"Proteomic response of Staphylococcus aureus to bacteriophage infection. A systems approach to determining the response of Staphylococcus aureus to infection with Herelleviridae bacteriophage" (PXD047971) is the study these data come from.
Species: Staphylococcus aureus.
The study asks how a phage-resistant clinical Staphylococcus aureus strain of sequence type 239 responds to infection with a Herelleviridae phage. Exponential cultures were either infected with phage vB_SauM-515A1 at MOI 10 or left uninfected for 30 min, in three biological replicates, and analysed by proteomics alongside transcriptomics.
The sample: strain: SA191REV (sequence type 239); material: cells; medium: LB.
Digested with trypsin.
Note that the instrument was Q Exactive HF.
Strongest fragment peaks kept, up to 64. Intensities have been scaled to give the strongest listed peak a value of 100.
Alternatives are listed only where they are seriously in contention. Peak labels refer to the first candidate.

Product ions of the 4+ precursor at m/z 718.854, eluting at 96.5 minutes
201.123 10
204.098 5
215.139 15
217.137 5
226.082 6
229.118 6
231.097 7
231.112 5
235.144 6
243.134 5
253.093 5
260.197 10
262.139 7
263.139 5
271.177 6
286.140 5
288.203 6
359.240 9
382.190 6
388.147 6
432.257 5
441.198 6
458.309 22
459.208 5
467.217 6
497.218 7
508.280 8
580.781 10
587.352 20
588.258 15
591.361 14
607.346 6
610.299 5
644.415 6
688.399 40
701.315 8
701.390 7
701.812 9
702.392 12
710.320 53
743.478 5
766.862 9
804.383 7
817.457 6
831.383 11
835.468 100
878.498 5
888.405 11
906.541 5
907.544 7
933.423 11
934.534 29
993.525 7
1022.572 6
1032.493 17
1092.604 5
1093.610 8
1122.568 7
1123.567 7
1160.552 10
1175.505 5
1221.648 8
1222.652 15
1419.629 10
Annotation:
mz,ion
288.203,y2
359.240,y3
458.309,y4
587.352,y5
688.399,y6
835.468,y7
934.534,y8
382.190,b3
497.218,b4
610.299,b5
804.383,b7
933.423,b8
467.217,b8++
1032.493,b9
1160.552,b10
580.781,b10++
1419.629,b13
710.320,b13++
766.862,b14++
831.383,b15++
888.405,b16++
271.177,y2-NH3
817.457,y7-H2O
701.315,b13-H2O++
701.812,b13-NH3++
217.137,a2
201.123,internal DL-CO
215.139,internal IE-CO
229.118,internal DL
231.097,internal TE
235.144,internal YV-CO
243.134,internal IE
253.093,internal HD
263.139,internal YV
286.140,internal DLG
388.147,internal QGSD
Best match: IMHDLGHEVQGSDIENYVFTEVALR
Assignment confidence: confident
Other contenders: none
Molecular formula: C126H194N34O41S; Theoretical neutral mass: 2871.3861 Da; Precursor neutral mass: 2871.387 Da; Termini: one end was not made by the enzyme; Order not shown by the fragments: I1-H3, G6-H7, G11-D13, L24-R25